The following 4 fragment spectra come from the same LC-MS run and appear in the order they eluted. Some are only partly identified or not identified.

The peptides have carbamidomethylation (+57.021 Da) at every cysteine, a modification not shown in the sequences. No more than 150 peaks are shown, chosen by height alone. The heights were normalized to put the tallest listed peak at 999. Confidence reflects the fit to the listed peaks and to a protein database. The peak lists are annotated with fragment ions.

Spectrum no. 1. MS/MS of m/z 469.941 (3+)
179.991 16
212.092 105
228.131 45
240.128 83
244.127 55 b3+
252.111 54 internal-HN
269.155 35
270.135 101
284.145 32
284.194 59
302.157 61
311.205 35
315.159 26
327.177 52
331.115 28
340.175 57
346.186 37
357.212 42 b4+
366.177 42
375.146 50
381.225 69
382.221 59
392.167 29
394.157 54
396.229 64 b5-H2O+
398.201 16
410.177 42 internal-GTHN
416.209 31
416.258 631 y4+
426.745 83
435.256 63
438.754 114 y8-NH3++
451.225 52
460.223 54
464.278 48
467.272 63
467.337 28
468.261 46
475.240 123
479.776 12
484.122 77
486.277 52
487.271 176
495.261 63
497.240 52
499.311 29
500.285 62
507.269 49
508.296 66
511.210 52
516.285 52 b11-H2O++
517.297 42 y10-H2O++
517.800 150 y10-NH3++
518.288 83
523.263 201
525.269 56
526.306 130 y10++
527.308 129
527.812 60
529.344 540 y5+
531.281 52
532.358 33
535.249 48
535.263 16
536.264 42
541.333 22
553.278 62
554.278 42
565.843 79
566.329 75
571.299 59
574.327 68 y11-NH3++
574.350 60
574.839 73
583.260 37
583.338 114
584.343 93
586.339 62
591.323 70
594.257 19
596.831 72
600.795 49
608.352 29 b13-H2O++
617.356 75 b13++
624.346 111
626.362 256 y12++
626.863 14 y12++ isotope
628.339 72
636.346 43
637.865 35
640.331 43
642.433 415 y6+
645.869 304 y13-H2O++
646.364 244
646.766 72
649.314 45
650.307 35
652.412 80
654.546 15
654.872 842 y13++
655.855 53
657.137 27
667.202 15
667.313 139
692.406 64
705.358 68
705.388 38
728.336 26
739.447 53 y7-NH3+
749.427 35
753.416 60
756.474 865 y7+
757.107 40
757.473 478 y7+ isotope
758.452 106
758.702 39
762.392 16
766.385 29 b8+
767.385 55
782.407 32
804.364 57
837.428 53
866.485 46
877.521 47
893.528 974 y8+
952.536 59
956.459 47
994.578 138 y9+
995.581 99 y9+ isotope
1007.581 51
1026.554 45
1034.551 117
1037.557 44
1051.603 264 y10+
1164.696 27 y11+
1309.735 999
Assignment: VGSLGTHNLLGLAR
Probability: 0.99
Modified residues: none
Chemical formula: C61H106N20O18

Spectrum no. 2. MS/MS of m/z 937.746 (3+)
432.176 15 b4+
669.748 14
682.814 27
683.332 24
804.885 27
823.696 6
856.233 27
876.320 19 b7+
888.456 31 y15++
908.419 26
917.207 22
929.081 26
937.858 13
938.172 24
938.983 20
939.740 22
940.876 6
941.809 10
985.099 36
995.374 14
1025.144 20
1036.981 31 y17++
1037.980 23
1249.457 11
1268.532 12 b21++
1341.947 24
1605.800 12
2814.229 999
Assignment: SEQSCFHCGLEIPKDEEINFDEK
Probability: 0.60

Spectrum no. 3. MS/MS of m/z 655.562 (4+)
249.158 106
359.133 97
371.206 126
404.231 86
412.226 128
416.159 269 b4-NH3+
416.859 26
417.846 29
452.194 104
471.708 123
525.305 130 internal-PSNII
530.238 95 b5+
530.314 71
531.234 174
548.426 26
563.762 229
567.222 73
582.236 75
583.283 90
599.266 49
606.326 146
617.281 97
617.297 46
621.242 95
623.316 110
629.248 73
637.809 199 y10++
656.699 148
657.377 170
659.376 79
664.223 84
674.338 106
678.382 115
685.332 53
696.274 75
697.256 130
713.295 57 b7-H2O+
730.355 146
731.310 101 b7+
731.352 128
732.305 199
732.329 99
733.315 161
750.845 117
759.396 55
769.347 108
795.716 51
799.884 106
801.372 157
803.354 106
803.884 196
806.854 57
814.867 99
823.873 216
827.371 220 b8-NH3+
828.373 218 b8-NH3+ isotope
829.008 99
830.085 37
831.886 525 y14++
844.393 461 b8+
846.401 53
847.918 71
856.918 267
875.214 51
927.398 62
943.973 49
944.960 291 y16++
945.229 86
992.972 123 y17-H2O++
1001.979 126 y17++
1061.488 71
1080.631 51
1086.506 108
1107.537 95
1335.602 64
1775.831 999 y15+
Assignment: NFGNPSNIIGTDDMM[Oxidation]LNLHKDEK
Probability: 0.55
Competing matches: NFGNPSNIIGTDDM[Oxidation]MLNLHKDEK (confidence 0.30)
Too few site-determining ions to place the modification firmly.

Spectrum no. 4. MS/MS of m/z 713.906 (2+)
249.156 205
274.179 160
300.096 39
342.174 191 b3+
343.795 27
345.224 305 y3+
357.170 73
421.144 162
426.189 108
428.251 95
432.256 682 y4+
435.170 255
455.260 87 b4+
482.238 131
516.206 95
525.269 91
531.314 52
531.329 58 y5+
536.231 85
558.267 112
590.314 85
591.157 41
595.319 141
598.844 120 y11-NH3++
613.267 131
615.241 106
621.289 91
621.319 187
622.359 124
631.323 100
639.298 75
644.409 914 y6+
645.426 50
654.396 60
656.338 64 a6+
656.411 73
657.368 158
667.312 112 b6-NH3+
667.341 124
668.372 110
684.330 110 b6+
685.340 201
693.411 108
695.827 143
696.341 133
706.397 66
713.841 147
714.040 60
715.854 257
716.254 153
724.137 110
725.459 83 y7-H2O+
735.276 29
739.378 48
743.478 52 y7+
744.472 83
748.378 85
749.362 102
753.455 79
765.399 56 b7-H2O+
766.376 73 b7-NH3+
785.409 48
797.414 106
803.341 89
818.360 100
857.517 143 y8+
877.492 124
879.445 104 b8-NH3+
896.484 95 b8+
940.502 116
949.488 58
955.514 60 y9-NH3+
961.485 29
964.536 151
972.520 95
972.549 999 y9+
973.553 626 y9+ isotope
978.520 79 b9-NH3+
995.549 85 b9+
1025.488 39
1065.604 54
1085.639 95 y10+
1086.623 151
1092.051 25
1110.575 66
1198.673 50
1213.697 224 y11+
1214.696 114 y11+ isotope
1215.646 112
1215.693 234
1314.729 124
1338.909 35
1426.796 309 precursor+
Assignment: VNQLDNVLVSAVR
Probability: 0.99
Modified residues: none
Chemical formula: C61H107N19O20

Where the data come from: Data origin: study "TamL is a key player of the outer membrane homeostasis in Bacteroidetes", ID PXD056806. Sampled organism(s): Flavobacterium johnsoniae. The sample: medium: CYE medium. Proteolysis: trypsin. Run on timsTOF Pro.